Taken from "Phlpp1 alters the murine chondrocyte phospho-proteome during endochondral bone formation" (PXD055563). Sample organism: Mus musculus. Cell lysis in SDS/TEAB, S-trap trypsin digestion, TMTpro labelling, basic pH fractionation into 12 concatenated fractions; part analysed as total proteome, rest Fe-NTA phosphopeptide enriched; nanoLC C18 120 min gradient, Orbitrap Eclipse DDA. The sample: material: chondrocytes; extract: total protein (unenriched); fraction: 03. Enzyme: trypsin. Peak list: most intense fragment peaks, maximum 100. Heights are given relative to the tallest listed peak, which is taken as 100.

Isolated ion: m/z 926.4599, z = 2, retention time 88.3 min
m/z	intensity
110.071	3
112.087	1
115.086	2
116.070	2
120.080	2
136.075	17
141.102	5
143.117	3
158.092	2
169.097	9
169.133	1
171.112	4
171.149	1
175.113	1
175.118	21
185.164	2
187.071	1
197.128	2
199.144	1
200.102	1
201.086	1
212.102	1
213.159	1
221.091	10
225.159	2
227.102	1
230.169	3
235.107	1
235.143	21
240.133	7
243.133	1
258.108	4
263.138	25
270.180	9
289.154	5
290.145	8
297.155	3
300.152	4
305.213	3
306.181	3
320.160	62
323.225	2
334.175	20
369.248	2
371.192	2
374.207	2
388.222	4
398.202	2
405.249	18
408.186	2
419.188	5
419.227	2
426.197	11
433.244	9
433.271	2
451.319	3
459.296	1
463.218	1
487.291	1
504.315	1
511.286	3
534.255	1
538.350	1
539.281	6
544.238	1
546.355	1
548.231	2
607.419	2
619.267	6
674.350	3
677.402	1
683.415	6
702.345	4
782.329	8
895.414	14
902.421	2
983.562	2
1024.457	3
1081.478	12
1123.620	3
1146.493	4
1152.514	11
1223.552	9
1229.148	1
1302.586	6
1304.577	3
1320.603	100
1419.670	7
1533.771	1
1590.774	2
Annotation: [(175.118, "y1 +R"), (290.145, "y2 +D"), (419.188, "y3 +E"), (548.231, "y4 +E"), (619.267, "y5 +A"), (782.329, "y6 +Y"), (895.414, "y7 +L"), (1024.457, "y8 +E"), (1081.478, "y9 +G"), (1152.514, "y10 +A"), (1223.552, "y11 +A"), (1320.603, "y12 +P"), (1419.670, "y13 +V"), (263.138, "b2 +VY"), (320.160, "b3 +G"), (433.244, "b4 +L"), (158.092, "y1-NH3"), (1302.586, "y12-H2O"), (235.143, "a2"), (405.249, "a4"), (141.102, "internal-PA-CO"), (143.117, "internal-GL-CO"), (169.097, "internal-PA"), (169.133, "internal-VP-CO"), (171.112, "internal-GL"), (185.164, "internal-LV-CO"), (187.071, "internal-GE"), (197.128, "internal-VP"), (200.102, "internal-AAG"), (201.086, "internal-AE"), (213.159, "internal-LV"), (221.091, "internal-YG"), (235.107, "internal-YA"), (240.133, "internal-PAA"), (243.133, "internal-EL"), (258.108, "internal-AGE"), (270.180, "internal-GLV"), (297.155, "internal-PAAG"), (334.175, "internal-YGL"), (371.192, "internal-AGEL"), (426.197, "internal-PAAGE"), (463.218, "internal-GELY"), (539.281, "internal-PAAGEL"), (112.087, "R-NH3 immonium"), (136.075, "Y immonium")]
Candidates:
#1 VYGLVPAAGELYAEEDR	0.99
Modified residues: none
Chemical formula: C83H126N20O28
Theoretical neutral mass: 1850.9050 Da
Mass error: +0.1 ppm
Bonds covered: 15 of 16
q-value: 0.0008
Protein match: Melanotransferrin (Meltf, Q9R0R1)
Location: 431-447
Species: Mus musculus
Precursor neutral mass: 1850.905 Da